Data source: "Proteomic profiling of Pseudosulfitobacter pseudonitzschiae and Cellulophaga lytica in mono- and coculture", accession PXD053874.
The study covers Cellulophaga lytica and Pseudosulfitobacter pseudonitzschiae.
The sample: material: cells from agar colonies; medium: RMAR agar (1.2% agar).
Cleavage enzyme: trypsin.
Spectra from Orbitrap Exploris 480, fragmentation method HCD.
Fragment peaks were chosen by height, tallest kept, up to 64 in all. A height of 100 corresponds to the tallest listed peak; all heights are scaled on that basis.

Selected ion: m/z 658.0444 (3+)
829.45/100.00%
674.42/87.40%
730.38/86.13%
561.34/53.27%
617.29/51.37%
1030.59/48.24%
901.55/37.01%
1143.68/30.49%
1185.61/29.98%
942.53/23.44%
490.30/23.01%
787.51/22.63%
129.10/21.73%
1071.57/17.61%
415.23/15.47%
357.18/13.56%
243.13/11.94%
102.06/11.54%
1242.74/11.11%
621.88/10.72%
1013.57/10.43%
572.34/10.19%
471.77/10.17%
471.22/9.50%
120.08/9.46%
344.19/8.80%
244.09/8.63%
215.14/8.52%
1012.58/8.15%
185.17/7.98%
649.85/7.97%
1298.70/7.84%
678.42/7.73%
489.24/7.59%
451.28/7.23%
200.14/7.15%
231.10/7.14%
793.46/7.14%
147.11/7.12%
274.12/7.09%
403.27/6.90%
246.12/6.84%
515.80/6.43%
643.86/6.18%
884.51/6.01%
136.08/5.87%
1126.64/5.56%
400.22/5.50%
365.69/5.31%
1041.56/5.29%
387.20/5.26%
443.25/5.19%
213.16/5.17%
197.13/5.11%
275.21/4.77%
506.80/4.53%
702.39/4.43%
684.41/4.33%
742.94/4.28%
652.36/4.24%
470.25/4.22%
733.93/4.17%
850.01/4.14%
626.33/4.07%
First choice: unknown
Precursor neutral mass: 1971.111 Da